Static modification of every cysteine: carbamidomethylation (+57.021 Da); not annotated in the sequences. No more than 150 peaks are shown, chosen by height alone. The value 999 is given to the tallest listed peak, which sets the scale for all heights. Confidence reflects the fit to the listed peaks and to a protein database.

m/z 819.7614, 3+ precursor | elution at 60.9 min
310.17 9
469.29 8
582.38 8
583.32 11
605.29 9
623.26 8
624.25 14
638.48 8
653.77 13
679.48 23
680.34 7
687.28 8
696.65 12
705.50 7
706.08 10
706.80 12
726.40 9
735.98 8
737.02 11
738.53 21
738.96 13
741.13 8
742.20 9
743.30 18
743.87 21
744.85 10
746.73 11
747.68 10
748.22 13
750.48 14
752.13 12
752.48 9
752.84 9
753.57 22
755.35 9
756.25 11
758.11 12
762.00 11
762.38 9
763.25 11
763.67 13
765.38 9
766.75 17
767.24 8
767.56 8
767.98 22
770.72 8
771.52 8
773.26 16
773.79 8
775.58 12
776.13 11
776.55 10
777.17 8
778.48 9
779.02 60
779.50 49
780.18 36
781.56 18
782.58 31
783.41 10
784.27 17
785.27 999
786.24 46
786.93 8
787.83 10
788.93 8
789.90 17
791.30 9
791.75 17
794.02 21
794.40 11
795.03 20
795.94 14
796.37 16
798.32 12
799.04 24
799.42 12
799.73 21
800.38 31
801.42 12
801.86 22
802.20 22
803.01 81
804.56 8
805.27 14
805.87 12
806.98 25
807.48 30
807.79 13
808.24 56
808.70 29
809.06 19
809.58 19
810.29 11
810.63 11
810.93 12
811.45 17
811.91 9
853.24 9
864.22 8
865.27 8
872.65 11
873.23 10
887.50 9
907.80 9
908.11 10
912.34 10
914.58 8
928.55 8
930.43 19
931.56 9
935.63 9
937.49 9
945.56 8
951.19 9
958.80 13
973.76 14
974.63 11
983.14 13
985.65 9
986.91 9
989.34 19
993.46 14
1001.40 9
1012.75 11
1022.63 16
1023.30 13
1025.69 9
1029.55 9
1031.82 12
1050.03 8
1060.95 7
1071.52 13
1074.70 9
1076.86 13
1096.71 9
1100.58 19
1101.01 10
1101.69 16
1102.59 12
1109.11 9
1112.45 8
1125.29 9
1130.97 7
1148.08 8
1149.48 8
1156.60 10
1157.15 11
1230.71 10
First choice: LKNIINEFQEQGLNTELYYK (90%)
Modified residues: none; Theoretical neutral mass: 2456.2587 Da; Explained intensity: 1%; Order not fixed by the main ion series: L1-K20
Peak identities: [(807.48, "b7-18")]

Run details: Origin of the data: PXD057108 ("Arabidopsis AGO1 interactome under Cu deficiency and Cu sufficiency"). The sample material stems from Arabidopsis thaliana. Sample conditions: strain: Col-0; material: seedlings; time: 12 days growth; extract: Strep-Tactin affinity purification of TST-AGO1 complexes. The digest was prepared with trypsin. Instrument: Orbitrap Fusion; fragmentation: CID. Low-resolution MS/MS; allow 0.5 m/z on fragment masses.